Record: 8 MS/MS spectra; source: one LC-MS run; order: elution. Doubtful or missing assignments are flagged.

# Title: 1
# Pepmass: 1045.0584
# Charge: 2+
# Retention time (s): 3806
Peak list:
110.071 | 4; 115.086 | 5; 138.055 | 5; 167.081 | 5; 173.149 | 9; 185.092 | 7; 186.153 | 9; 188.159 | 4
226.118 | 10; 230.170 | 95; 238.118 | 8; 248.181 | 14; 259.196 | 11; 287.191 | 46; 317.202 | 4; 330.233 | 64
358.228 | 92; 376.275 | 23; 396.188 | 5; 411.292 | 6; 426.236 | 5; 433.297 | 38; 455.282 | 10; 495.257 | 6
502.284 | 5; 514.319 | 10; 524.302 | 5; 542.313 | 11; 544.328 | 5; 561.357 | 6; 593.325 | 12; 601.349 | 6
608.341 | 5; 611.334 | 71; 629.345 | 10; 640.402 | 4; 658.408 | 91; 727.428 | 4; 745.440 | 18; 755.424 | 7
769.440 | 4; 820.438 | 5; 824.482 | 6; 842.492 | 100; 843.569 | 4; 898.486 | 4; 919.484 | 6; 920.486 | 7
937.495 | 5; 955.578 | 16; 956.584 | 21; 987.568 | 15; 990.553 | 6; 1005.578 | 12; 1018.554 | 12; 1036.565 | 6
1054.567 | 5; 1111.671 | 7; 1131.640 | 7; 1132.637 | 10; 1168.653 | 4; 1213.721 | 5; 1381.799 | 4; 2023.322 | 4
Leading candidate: [TMT6plex]-GAPSS[Phospho]PATGVLPSPQGK[TMT6plex] (confidence 0.55) or [TMT6plex]-GAPSSPAT[Phospho]GVLPSPQGK[TMT6plex] (confidence 0.45)
From protein: Nucleoporin NUP188 (NUP188, Q5SRE5) | Residues: 1705-1721
Fragment matches for the first candidate:
m/z 167.081: internal PS-H2O
m/z 185.092: internal PS
m/z 226.118: internal PQ
m/z 230.170: whole tag
m/z 259.196: a1
m/z 287.191: b1
m/z 330.233: a2
m/z 358.228: b2
m/z 376.275: y1
m/z 426.236: internal PATGV
m/z 433.297: y2
m/z 455.282: b3
m/z 514.319: a4
m/z 524.302: b4-H2O
m/z 542.313: b4
m/z 544.328: y3-NH3
m/z 561.357: y3
m/z 611.334: b5-H3PO4
m/z 640.402: y4-H2O
m/z 658.408: y4
m/z 727.428: y5-H2O
m/z 745.440: y5
m/z 824.482: y6-H2O
m/z 842.492: y6
m/z 937.495: b9-H3PO4
m/z 955.578: y7
m/z 1111.671: y9

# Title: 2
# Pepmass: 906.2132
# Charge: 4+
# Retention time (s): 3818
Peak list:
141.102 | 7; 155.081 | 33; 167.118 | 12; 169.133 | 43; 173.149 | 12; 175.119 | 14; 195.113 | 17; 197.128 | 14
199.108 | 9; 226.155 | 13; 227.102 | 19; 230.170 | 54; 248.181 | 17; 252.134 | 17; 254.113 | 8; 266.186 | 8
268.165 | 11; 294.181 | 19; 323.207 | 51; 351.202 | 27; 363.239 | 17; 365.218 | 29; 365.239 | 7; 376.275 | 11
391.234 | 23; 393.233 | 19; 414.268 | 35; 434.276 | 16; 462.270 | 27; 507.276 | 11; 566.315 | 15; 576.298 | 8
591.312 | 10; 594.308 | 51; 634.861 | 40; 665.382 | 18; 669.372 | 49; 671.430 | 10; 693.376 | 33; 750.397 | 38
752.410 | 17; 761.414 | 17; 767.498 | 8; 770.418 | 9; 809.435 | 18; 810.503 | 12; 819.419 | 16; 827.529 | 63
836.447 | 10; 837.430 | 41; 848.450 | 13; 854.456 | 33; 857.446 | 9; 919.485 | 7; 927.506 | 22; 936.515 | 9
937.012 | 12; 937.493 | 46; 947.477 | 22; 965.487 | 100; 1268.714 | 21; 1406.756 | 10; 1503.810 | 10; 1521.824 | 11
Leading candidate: [TMT6plex]-YGGSVGSQPPPVAPEPGPVPSS[Phospho]PSQEPPTK[TMT6plex]R (confidence 0.85)
Elemental formula: C152[13C]8H252N39[15N]2O52P | Backbone bonds with an ion: 10 of 30 | From protein: UBX domain-containing protein 1 (UBXN1, Q04323) | Residues: 179-209
Fragment matches:
m/z 155.081: internal PG
m/z 167.118: internal PP-CO
m/z 169.133: internal PV-CO
m/z 175.119: y1
m/z 195.113: internal PP
m/z 197.128: internal PV
m/z 199.108: internal PT
m/z 227.102: internal PE
m/z 230.170: whole tag
m/z 252.134: internal PGP
m/z 268.165: internal PVA
m/z 294.181: internal PPV
m/z 351.202: internal PGPV
m/z 365.218: internal PPVA
m/z 365.239: a1
m/z 391.234: internal PPPV
m/z 393.233: b1
m/z 414.268: y5++
m/z 462.270: internal PPPVA
m/z 507.276: b3
m/z 566.315: a4
m/z 576.298: b4-H2O
m/z 591.312: internal PPVAPE
m/z 594.308: b4
m/z 634.861: y9++
m/z 665.382: a5
m/z 669.372: y10-H3PO4++
m/z 693.376: b5
m/z 750.397: b6
m/z 761.414: y12-H3PO4++
m/z 809.435: a7
m/z 810.503: y5-NH3
m/z 819.419: b7-H2O
m/z 827.529: y5
m/z 837.430: b7
m/z 936.515: y16-H3PO4++
m/z 937.012: y16-H3PO4++ M+1
m/z 937.493: a8
m/z 947.477: b8-H2O
m/z 965.487: b8
m/z 1268.714: y9
m/z 1521.824: y12-H3PO4

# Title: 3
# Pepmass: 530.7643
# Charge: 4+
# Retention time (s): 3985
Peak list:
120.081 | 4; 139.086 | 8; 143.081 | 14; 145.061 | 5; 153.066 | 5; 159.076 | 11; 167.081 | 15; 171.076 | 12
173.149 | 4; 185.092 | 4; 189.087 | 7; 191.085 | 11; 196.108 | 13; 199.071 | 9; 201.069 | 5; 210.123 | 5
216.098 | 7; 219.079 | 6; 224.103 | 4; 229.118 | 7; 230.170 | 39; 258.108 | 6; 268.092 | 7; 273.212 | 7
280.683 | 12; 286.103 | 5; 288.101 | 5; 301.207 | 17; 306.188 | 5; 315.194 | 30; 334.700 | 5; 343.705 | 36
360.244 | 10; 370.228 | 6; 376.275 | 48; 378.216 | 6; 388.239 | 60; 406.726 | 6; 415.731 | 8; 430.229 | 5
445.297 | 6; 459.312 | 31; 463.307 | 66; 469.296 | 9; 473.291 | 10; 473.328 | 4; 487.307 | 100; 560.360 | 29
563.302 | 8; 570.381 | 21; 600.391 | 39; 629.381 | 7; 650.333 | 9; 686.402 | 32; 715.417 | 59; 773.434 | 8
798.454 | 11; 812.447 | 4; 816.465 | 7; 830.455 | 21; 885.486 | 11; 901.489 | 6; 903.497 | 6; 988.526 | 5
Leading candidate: [TMT6plex]-ASVLDTSMSAGSGS[Phospho]PSK[TMT6plex] (confidence 0.99)
Elemental formula: C79[13C]8H149N20[15N]2O34PS | Backbone bonds with an ion: 10 of 16 | From protein: LIM and calponin homology domains-containing protein 1 (LIMCH1, Q9UPQ0) | Residues: 510-526
Fragment matches:
m/z 145.061: internal GS
m/z 159.076: internal SA
m/z 167.081: internal PS-H2O
m/z 171.076: internal TS-H2O
m/z 185.092: internal PS
m/z 189.087: internal TS
m/z 191.085: internal SM-CO
m/z 201.069: internal SM-H2O
m/z 216.098: internal SAG
m/z 219.079: internal SM
m/z 229.118: internal LD
m/z 230.170: whole tag
m/z 273.212: a1
m/z 280.683: y3++
m/z 301.207: b1
m/z 315.194: y4-H3PO4++
m/z 343.705: y5-H3PO4++
m/z 360.244: a2
m/z 370.228: b2-H2O
m/z 376.275: y1
m/z 388.239: b2
m/z 415.731: y7-H3PO4++
m/z 445.297: y2-H2O
m/z 459.312: a3
m/z 463.307: y2
m/z 469.296: b3-H2O
m/z 487.307: b3
m/z 560.360: y3
m/z 600.391: b4
m/z 629.381: y4-H3PO4
m/z 686.402: y5-H3PO4
m/z 715.417: b5
m/z 773.434: y6-H3PO4
m/z 798.454: b6-H2O
m/z 816.465: b6
m/z 830.455: y7-H3PO4
m/z 885.486: b7-H2O
m/z 901.489: y8-H3PO4
m/z 903.497: b7
m/z 988.526: y9-H3PO4

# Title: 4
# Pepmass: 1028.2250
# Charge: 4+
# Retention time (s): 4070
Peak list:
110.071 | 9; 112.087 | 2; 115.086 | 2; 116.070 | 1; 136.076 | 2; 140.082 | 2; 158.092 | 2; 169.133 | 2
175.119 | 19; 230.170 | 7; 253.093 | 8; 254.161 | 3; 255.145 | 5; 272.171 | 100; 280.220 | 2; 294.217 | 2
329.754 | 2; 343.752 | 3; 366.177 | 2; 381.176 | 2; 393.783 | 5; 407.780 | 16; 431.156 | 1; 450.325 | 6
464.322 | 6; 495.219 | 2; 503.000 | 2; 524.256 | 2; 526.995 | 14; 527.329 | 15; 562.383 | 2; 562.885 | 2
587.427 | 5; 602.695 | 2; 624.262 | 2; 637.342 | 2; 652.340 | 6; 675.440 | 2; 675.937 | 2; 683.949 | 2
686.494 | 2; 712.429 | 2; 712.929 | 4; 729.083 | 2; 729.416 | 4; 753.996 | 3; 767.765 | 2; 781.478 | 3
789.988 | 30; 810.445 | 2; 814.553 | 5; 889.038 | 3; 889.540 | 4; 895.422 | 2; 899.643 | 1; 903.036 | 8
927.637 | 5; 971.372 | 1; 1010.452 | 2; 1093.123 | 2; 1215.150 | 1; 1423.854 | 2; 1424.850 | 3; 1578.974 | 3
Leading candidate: [TMT6plex]-K[TMT6plex]VQIPVSRPDPEPVS[Phospho]DNEEDS[Phospho]YDEEIHDPR (confidence 0.50) or [TMT6plex]-K[TMT6plex]VQIPVSRPDPEPVS[Phospho]DNEEDSY[Phospho]DEEIHDPR (confidence 0.40) or [TMT6plex]-K[TMT6plex]VQIPVSRPDPEPVSDNEEDS[Phospho]Y[Phospho]DEEIHDPR (confidence 0.05)
From protein: Tight junction protein 1 (TJP1, Q07157) | Residues: 111-140
Fragment matches for the first candidate:
m/z 110.071: H immonium
m/z 112.087: R-NH3 immonium
m/z 136.076: Y immonium
m/z 158.092: y1-NH3
m/z 175.119: y1
m/z 230.170: whole tag
m/z 253.093: internal HD
m/z 254.161: y2-H2O
m/z 255.145: y2-NH3
m/z 272.171: y2
m/z 294.217: b1++
m/z 343.752: b2++
m/z 366.177: internal IHD
m/z 407.780: b3++
m/z 464.322: b4++
m/z 495.219: internal EIHD
m/z 524.256: y4
m/z 526.995: b10+++
m/z 527.329: b10+++ M+1
m/z 562.383: b6++
m/z 562.885: b6++ M+1
m/z 587.427: b1
m/z 637.342: y5
m/z 652.340: internal PVSRPD
m/z 675.440: b8-NH3++
m/z 675.937: b8-NH3++ M+1
m/z 683.949: b8++
m/z 686.494: b2
m/z 781.478: b10-NH3++
m/z 789.988: b10++
m/z 814.553: b3
m/z 895.422: y7
m/z 899.643: a4
m/z 903.036: b12++
m/z 927.637: b4
m/z 1010.452: y8
m/z 1093.123: b16-H3PO4++
m/z 1578.974: b10

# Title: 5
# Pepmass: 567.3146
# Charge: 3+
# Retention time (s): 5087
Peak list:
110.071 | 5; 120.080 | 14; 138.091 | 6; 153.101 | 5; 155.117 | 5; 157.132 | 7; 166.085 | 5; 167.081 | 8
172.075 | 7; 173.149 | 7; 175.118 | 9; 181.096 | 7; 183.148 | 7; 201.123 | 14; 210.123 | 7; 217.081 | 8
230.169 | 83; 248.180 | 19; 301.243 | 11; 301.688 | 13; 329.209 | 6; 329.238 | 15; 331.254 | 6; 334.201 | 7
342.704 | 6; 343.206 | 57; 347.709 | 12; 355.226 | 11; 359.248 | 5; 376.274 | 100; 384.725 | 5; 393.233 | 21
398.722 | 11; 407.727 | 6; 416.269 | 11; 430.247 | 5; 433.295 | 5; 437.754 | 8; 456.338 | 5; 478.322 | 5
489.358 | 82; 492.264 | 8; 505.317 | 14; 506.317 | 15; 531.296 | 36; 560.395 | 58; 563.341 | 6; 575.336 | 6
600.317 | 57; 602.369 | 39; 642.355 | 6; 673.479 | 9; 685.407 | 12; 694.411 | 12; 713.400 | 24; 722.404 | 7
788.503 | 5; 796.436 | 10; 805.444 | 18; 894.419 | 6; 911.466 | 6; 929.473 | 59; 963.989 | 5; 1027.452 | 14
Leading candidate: [TMT6plex]-VSDS[Phospho]LTDLALK[TMT6plex] (confidence 0.95)
Elemental formula: C66[13C]8H129N14[15N]2O26P | Backbone bonds with an ion: 8 of 10 | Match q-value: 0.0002 | From protein: Activating signal cointegrator 1 complex subunit 3 (ASCC3, Q8N3C0) | Residues: 2192-2202
Fragment matches:
m/z 217.081: internal TD
m/z 230.169: whole tag
m/z 301.243: a1
m/z 329.238: b1
m/z 359.248: y1-NH3
m/z 376.274: y1
m/z 416.269: b2
m/z 489.358: y2
m/z 531.296: b3
m/z 560.395: y3
m/z 600.317: b4-H3PO4
m/z 673.479: y4
m/z 713.400: b5-H3PO4
m/z 788.503: y5
m/z 894.419: b6-H2O
m/z 929.473: b7-H3PO4
m/z 1027.452: b7

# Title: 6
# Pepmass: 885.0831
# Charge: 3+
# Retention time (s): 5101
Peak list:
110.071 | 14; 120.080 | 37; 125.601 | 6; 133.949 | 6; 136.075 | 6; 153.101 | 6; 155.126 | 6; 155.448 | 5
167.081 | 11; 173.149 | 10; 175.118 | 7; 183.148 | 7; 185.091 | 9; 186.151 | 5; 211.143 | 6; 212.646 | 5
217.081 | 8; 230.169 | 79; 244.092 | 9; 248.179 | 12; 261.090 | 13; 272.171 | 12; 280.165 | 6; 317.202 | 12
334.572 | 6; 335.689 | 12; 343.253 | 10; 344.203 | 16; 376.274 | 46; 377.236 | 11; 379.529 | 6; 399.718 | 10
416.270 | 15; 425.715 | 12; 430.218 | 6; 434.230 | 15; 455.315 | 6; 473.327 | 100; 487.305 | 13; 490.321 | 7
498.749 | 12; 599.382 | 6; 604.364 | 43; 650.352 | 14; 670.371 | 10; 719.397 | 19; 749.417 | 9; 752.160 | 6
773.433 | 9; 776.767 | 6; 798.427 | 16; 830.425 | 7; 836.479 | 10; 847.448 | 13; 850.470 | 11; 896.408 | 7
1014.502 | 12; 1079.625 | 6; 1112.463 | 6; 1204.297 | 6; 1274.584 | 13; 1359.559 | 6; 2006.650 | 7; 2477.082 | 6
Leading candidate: [TMT6plex]-SVAS[Phospho]NQSEMEFSSLQDMPK[TMT6plex] (confidence 0.99)
Elemental formula: C103[13C]8H180N25[15N]2O41PS2 | Backbone bonds with an ion: 10 of 18 | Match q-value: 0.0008 | From protein: Cell cycle and apoptosis regulator protein 2 (CCAR2, Q8N163) | Residues: 675-693
Fragment matches:
m/z 120.080: F immonium
m/z 217.081: internal SE
m/z 230.169: whole tag
m/z 244.092: internal QD
m/z 261.090: internal EM
m/z 317.202: b1
m/z 376.274: y1
m/z 416.270: b2
m/z 455.315: y2-H2O
m/z 473.327: y2
m/z 487.305: b3
m/z 604.364: y3
m/z 670.371: b5-H3PO4
m/z 719.397: y4
m/z 798.427: b6-H3PO4
m/z 830.425: y5-NH3
m/z 847.448: y5
m/z 896.408: b6
m/z 1014.502: b8-H3PO4
m/z 1112.463: b8
m/z 1274.584: b10-H3PO4

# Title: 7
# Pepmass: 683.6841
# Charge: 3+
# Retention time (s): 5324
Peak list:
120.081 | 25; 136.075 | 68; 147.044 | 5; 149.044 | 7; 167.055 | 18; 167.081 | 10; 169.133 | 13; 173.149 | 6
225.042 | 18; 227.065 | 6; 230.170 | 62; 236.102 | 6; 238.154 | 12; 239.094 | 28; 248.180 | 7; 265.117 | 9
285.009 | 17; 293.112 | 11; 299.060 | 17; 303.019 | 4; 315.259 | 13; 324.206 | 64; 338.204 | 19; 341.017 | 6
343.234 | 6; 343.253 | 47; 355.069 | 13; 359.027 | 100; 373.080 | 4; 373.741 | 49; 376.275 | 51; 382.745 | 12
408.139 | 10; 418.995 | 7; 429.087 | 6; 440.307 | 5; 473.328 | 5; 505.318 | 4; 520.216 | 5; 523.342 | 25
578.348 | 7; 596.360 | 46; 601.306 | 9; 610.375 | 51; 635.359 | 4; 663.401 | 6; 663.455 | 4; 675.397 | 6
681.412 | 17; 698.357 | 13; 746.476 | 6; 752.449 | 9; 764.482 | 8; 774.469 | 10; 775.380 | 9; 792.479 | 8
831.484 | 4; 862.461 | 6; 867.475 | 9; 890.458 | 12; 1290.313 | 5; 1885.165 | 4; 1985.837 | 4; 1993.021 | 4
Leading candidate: [TMT6plex]-LPSS[Phospho]PVYEDAASFK[TMT6plex] (confidence 0.85) or [TMT6plex]-LPS[Phospho]SPVYEDAASFK[TMT6plex] (confidence 0.15)
Elemental formula: C85[13C]8H144N17[15N]2O30P | Backbone bonds with an ion: 9 of 13 | From protein: Src substrate cortactin (CTTN, Q14247) | Residues: 415-428
Fragment matches for the first candidate:
m/z 120.081: F immonium
m/z 136.075: Y immonium
m/z 230.170: whole tag
m/z 315.259: a1
m/z 343.253: b1
m/z 376.275: y1
m/z 408.139: internal YED
m/z 440.307: b2
m/z 523.342: y2
m/z 596.360: b4-H3PO4
m/z 610.375: y3
m/z 663.401: y4-H2O
m/z 681.412: y4
m/z 752.449: y5
m/z 792.479: b6-H3PO4
m/z 862.461: a6
m/z 867.475: y6
m/z 890.458: b6

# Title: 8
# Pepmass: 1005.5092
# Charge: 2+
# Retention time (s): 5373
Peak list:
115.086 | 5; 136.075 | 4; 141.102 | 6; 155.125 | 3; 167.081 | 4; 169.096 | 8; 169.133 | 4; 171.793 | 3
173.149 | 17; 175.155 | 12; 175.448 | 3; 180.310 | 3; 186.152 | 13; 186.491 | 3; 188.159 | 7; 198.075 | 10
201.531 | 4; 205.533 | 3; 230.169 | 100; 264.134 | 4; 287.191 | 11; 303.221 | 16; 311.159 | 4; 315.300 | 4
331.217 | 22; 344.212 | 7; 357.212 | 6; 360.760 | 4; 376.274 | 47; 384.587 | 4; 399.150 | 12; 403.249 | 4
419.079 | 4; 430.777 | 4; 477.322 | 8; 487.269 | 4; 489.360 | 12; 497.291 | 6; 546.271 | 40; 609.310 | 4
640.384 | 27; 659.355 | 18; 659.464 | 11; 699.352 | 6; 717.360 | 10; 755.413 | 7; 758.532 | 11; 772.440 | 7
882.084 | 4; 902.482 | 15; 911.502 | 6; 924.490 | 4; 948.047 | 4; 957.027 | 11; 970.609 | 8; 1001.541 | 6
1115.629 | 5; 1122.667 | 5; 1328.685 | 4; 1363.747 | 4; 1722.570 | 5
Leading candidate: [TMT6plex]-TPS[Phospho]SDVLVFDYTK[TMT6plex] (confidence 0.60) or [TMT6plex]-TPSS[Phospho]DVLVFDYTK[TMT6plex] (confidence 0.30)
Fragment matches for the first candidate:
m/z 136.075: Y immonium
m/z 230.169: whole tag
m/z 303.221: a1
m/z 331.217: b1
m/z 376.274: y1
m/z 477.322: y2
m/z 497.291: b3-H3PO4
m/z 640.384: y3
m/z 699.352: b5-H3PO4
m/z 755.413: y4
m/z 902.482: y5
m/z 911.502: b7-H3PO4
m/z 1001.541: y6

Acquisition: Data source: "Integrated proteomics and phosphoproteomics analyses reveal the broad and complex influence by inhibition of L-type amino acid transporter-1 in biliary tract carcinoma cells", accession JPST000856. The sample analysed here came from Homo sapiens. Conditions of this sample: strain: HuCCT1; material: biliary tract cancer cells; extract: IMAC phosphopeptide enrichment. For digestion, trypsin was used. The mass spectrometer used for acquisition was Q Exactive.